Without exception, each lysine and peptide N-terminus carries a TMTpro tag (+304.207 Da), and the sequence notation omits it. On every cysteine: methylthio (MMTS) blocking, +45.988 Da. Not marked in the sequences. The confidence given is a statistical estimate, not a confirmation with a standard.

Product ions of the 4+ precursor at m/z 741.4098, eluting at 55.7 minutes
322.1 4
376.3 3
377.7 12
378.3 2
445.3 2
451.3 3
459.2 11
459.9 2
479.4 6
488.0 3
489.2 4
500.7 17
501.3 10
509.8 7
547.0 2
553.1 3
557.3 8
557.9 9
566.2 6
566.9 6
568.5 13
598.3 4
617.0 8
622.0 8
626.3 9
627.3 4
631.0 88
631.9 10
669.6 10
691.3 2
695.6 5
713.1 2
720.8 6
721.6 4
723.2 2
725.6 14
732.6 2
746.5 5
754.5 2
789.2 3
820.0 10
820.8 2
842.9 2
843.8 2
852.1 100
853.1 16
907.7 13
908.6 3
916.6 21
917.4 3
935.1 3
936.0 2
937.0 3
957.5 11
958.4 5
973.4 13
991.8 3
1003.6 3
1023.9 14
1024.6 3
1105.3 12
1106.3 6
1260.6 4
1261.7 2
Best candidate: ALHQYTLEPSEKPFDM[+15.9949]K 0.99
Modifications: oxidation on M16
Elemental formula: C116[13C]21H215N25[15N]6O38S
Monoisotopic mass: 2961.6092 Da
Precursor mass error: +0.3 ppm
From protein: Coatomer subunit gamma-2 (COPG2, Q9UBF2)
Observed mass: 2961.610 Da
Order not fixed by the main ion series: P9-K12, P13-M16
Marked peaks:
451.3,y1
957.5,y5
852.1,y9^2+
568.5,y9^3+
916.6,y10^2+
973.4,y11^2+
1023.9,y12^2+
1105.3,y13^2+
376.3,b1
489.2,b2
626.3,b3
754.5,b4
377.7,b4^2+
459.2,b5^2+
1260.6,b8
631.0,b8^2+
1003.6,b12^2+
669.6,b12^3+
907.7,y10-H2O^2+
627.3,b3 13C
958.4,y5 13C
1261.7,b8 13C

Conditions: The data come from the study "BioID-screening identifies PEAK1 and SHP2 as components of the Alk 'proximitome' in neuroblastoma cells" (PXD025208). The sample is from Homo sapiens. Conditions of this sample: strain: neuroblastoma cell line expressing inducible ALK-BirA*; material: cells; extract: streptavidin pull-down of biotinylated proteins. The digestion used trypsin. MS/MS on Orbitrap Fusion Lumos, fragmentation by CID. Fragments were measured at unit resolution, so match them within 0.5 m/z.